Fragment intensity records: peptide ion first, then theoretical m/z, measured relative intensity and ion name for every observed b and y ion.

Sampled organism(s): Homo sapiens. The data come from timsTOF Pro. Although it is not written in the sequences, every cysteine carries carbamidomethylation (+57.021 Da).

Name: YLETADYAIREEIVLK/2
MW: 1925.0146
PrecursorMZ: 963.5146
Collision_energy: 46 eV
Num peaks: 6
277.155 82 b2
359.265 100 y3
856.372 85 b7
999.620 91 y8
1070.657 55 y9
1233.720 66 y10

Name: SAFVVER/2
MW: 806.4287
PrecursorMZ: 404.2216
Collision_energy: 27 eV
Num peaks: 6
304.162 54 y2
306.145 50 b3
403.230 100 y3
502.298 96 y4
649.367 75 y5
720.404 55 y6

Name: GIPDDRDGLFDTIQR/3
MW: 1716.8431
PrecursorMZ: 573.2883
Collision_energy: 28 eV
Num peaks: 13
385.177 67 b7++
416.262 22 y3
517.309 57 y4
610.823 80 y10++
632.336 100 y5
668.336 68 y11++
725.850 42 y12++
769.348 42 b7
772.373 54 b14++
774.376 46 y13++
779.405 87 y6
892.489 35 y7
939.453 11 b9